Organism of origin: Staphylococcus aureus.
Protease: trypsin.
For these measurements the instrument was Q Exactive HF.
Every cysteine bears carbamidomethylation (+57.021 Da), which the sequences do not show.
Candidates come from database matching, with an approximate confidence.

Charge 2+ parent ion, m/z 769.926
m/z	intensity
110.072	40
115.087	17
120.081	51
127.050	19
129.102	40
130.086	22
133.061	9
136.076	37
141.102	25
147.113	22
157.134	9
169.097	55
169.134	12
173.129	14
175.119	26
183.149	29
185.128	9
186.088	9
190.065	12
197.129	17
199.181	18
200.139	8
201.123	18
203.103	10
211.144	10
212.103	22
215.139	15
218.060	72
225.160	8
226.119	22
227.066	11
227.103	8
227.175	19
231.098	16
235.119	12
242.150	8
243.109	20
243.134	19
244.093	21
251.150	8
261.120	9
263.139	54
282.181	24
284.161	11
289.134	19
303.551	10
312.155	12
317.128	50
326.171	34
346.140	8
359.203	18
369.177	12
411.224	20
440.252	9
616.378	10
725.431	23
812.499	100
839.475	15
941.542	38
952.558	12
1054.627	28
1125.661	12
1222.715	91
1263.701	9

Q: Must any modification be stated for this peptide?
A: Yes, deamidation on Q7.

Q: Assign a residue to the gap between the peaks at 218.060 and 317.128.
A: The interval measures 99.068 and matches valine (V), residue mass 99.068.

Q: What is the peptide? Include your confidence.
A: CGVPAIQ(deam)PVLSGLAR
P(correct): 99%

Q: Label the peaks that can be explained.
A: y1+ (175.119) | a2+ (190.065) | b2+ (218.060) | internal GLA (242.150) | internal PAI (282.181) | a3+ (289.134) | b3+ (317.128) | internal Q(deam)PV (326.171) | internal PAIQ(deam) (411.224) | y6+ (616.378) | y8+ (812.499) | y9+ (941.542) | y10+ (1054.627) | y11+ (1125.661) | y12+ (1222.715)

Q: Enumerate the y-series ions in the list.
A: y1, y6, y8, y9, y10, y11 and y12.

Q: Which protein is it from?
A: Chymotrypsinogen B (P00767, Bos taurus), residues 1 to 15.

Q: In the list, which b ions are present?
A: b2 and b3.